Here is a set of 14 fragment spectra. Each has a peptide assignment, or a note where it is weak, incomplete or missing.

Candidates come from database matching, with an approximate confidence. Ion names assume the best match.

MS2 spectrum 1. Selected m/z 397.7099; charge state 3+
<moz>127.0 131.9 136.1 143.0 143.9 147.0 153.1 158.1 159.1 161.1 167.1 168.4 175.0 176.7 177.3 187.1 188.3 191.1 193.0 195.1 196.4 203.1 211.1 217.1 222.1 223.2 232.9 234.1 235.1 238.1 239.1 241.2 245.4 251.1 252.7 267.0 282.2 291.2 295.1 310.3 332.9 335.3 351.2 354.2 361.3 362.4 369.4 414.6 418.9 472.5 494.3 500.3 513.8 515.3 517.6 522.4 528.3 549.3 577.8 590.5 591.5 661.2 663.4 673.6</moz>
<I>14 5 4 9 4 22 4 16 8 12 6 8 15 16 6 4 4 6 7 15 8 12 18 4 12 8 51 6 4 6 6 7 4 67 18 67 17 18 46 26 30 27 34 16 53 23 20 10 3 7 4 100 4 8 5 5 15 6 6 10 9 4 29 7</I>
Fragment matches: nothing assigned
Likeliest peptide: unknown
Precursor neutral mass: 1190.108 Da

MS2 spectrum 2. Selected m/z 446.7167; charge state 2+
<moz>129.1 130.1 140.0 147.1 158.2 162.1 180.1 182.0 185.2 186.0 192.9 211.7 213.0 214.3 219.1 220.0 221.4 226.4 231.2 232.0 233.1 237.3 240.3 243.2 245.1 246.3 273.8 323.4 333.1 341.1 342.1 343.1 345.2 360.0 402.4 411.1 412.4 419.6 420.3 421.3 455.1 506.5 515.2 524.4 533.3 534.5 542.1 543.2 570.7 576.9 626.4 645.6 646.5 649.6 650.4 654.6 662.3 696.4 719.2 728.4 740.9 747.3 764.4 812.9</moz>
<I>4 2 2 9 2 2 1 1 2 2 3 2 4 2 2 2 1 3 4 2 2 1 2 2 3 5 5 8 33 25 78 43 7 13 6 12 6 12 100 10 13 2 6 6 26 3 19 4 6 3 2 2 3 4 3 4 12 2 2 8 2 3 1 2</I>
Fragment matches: y1-H2O at 129.1 | y1 at 147.1 | b2-H2O at 213.0 | b2 at 231.2 | y3 at 333.1 | b3-H2O at 342.1 | b3 at 360.0 | y4 at 420.3 | y4 iso1 at 421.3 | b4-H2O at 455.1 | y5-H2O at 515.2 | y5 at 533.3 | y5 iso1 at 534.5 | b5-H2O at 542.1 | b5-H2O iso1 at 543.2 | y6 at 662.3 | b7-H2O at 728.4
Likeliest peptide: ETELSGEK 0.90
Protein's organism: Bacillus subtilis | Precursor neutral mass: 891.419 Da

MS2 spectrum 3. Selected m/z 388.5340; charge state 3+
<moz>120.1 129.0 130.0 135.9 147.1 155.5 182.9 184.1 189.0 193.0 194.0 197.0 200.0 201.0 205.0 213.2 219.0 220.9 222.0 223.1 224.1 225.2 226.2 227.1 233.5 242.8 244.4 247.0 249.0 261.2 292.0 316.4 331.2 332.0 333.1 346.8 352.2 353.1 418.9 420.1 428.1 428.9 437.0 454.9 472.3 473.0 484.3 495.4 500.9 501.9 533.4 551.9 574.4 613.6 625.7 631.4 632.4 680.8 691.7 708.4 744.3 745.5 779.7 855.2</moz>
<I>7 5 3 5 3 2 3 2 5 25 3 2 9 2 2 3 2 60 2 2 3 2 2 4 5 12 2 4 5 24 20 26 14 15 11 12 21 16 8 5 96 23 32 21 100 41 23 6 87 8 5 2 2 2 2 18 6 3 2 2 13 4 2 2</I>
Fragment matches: nothing assigned
Likeliest peptide: unassigned
Precursor neutral mass: 1162.580 Da

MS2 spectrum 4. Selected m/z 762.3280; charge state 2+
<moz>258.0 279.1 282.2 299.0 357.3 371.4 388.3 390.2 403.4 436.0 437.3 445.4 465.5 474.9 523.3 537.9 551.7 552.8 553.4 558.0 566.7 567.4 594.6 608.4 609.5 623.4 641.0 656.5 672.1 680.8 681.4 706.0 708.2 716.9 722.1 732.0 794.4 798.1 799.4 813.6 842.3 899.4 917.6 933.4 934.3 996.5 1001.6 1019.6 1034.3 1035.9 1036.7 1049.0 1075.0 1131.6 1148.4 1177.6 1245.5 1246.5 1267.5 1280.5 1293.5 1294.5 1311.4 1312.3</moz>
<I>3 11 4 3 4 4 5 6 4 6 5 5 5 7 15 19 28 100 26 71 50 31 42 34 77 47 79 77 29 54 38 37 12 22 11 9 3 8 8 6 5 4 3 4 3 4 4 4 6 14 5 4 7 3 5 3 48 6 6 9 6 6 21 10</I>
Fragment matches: nothing assigned
Likeliest peptide: unknown
Precursor neutral mass: 1522.641 Da

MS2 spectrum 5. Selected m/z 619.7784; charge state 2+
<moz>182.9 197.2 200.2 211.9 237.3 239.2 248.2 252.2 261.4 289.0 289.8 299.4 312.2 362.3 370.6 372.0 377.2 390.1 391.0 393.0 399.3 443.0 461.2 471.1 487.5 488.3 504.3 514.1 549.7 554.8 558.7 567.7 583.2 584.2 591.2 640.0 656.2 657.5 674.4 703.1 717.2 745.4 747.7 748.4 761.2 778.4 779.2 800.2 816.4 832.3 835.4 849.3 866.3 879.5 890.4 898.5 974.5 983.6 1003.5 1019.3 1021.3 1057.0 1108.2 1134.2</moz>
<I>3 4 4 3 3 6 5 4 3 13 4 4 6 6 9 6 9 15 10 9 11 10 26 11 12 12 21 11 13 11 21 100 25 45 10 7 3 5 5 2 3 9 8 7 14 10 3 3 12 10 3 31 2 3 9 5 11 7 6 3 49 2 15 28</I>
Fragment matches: nothing assigned
Likeliest peptide: none found
Precursor neutral mass: 1237.542 Da

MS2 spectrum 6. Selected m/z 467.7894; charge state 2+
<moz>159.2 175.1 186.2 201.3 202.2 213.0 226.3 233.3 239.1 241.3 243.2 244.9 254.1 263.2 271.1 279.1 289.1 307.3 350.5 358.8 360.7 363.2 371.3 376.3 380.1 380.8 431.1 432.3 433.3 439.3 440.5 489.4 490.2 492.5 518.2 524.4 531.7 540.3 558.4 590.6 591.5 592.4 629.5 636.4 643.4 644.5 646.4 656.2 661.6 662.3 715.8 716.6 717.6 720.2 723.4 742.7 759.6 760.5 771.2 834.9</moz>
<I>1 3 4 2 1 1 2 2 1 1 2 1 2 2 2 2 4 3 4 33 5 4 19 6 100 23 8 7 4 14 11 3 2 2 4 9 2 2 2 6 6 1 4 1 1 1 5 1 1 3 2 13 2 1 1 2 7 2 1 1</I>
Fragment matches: nothing assigned
Likeliest peptide: unidentified
Precursor neutral mass: 933.564 Da

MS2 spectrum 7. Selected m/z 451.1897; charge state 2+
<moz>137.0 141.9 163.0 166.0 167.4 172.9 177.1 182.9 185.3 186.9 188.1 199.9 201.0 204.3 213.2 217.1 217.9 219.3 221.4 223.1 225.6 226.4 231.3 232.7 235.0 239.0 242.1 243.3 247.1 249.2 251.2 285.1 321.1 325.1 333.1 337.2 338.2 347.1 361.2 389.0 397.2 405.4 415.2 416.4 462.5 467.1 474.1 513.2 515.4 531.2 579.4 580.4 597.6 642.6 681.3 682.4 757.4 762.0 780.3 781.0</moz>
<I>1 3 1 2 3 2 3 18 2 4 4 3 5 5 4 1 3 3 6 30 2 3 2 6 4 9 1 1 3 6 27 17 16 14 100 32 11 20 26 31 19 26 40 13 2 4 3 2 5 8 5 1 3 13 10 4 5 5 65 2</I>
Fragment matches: nothing assigned
Likeliest peptide: no peptide assigned
Precursor neutral mass: 900.365 Da

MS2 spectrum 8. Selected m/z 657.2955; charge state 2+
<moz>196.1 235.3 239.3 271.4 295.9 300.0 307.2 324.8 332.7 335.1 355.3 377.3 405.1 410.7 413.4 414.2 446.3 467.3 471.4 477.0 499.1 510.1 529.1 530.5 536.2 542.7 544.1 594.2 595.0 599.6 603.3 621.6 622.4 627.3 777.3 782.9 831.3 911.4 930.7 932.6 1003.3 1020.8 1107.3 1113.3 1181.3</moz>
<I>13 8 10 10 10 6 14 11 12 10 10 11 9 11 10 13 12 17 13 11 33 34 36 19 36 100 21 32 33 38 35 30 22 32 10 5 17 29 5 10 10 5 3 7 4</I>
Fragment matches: nothing assigned
Likeliest peptide: no reliable match
Precursor neutral mass: 1312.576 Da

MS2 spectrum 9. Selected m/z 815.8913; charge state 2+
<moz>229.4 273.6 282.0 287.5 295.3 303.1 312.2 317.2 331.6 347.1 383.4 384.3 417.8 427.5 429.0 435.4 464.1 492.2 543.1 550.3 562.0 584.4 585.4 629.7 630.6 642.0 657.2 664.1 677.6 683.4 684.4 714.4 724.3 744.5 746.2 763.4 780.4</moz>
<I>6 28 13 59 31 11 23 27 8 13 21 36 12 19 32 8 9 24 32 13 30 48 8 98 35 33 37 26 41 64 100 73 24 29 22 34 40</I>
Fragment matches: nothing assigned
Likeliest peptide: unidentified
Precursor neutral mass: 1629.768 Da

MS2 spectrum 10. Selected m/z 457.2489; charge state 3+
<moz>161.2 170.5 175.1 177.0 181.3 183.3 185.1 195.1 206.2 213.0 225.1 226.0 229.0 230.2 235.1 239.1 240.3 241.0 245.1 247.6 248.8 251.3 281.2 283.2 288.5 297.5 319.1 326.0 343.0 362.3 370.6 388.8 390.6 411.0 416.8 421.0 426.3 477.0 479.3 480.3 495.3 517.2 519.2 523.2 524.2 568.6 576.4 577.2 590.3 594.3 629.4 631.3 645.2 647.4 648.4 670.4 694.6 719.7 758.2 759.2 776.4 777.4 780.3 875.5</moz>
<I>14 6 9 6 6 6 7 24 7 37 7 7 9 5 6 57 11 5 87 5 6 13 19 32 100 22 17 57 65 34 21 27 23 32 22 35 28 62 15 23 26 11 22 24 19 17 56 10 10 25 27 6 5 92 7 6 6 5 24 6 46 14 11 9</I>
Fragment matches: nothing assigned
Likeliest peptide: no confident match
Precursor neutral mass: 1368.725 Da

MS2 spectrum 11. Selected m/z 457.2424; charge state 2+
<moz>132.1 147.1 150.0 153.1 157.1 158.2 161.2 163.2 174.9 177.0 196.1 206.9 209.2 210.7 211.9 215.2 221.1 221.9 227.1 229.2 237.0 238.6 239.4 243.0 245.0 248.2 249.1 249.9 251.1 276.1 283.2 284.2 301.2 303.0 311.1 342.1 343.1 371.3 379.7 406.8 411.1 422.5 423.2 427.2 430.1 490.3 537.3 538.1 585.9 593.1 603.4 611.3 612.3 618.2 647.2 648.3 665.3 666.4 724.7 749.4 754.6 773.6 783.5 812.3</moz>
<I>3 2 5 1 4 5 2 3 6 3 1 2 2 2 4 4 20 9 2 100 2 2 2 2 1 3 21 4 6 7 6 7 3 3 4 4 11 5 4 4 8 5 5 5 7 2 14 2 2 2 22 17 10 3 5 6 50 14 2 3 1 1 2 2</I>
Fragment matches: a2 at 221.1 | y2-NH3 at 229.2 | b2 at 249.1 | y5 at 537.3 | b5 at 611.3 | y6-NH3 at 648.3 | y6 at 665.3 | y6 iso1 at 666.4 | b7-H2O at 749.4 | y7 at 812.3
Likeliest peptide: TFQSFGVK 0.70
Precursor neutral mass: 912.470 Da

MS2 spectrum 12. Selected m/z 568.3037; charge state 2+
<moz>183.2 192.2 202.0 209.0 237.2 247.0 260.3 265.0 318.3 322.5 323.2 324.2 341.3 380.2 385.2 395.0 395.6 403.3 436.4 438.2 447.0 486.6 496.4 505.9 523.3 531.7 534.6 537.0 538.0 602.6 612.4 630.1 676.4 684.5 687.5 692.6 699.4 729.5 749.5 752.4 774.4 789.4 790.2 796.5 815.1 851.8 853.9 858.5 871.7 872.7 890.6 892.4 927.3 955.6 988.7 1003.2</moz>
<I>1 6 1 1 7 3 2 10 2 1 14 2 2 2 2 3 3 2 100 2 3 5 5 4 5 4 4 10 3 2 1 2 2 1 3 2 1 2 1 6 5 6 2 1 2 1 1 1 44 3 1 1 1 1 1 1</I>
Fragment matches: a2 at 237.2 | b2-H2O at 247.0 | b2 at 265.0 | y9 2+ at 436.4 | b7 at 676.4 | y7 at 687.5 | b8-H2O at 729.5 | y8 at 774.4 | y9 at 871.7 | y9 iso1 at 872.7
Likeliest peptide: YTPSGGLAELK 0.95
Protein's organism: Bacillus subtilis | Precursor neutral mass: 1134.593 Da

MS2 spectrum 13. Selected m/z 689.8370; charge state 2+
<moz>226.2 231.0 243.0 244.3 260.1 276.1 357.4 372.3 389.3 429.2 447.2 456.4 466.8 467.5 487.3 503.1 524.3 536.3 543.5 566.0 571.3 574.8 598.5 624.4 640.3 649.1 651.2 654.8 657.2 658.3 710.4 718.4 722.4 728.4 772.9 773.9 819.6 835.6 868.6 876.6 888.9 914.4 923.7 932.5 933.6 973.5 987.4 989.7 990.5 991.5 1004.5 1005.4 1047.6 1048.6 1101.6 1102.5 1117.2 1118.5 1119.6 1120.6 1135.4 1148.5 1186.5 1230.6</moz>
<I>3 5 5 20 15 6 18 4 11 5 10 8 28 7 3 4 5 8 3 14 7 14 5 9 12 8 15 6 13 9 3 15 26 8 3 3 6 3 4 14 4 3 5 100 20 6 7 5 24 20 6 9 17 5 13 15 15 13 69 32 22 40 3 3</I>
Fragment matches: b2 at 231.0 | y2 at 276.1 | y3-NH3 at 372.3 | y3 at 389.3 | b4-H2O at 429.2 | b4 at 447.2 | y8 2+ at 466.8 | y9 2+ at 524.3 | y4 at 536.3 | y10-H2O 2+ at 566.0 | y10 2+ at 574.8 | y5 at 651.2 | b6 at 657.2 | b7-H2O at 710.4 | y6 at 722.4 | b7 at 728.4 | y7 at 835.6 | y8-H2O at 914.4 | y8 at 932.5 | y8 iso1 at 933.6 | b9 at 990.5 | y9 at 1047.6 | y9 iso1 at 1048.6 | y10 at 1148.5 | b11-H2O at 1186.5
Likeliest peptide: VMTDPIADM(ox)LTR 0.99
Protein's organism: Bacillus subtilis | Precursor neutral mass: 1377.659 Da

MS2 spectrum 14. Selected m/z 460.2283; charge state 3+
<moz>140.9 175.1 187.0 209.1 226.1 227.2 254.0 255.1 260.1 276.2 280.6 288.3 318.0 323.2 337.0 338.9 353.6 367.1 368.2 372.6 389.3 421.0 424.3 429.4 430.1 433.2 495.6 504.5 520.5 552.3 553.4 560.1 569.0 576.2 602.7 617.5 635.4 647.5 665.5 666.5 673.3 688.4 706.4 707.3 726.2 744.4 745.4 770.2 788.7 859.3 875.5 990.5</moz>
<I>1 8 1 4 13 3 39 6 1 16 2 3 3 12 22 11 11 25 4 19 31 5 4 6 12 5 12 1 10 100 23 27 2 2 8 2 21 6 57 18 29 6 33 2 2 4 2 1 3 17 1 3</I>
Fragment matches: y1 at 175.1 | y2 at 276.2 | b6 2+ at 337.0 | y6 2+ at 353.6 | b7 2+ at 372.6 | y3 at 389.3 | b8 2+ at 430.1 | b9 2+ at 495.6 | y4 at 520.5 | b10 2+ at 552.3 | b5 at 560.1 | b11 2+ at 602.7 | y5 at 635.4 | b6 at 673.3 | y6-H2O at 688.4 | y6 at 706.4 | y6 iso1 at 707.3 | b7 at 744.4 | b7 iso1 at 745.4 | b8 at 859.3 | b9 at 990.5
Likeliest peptide: VM(ox)TDPIADMLTR 0.99
Protein's organism: Bacillus subtilis | Precursor neutral mass: 1377.663 Da

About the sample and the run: The origin of the sample is Bacillus subtilis subsp. subtilis str. 168. Proteolytic enzyme: trypsin. MS/MS acquired on Q Exactive Plus. Low-resolution MS/MS; allow 0.5 m/z on fragment masses.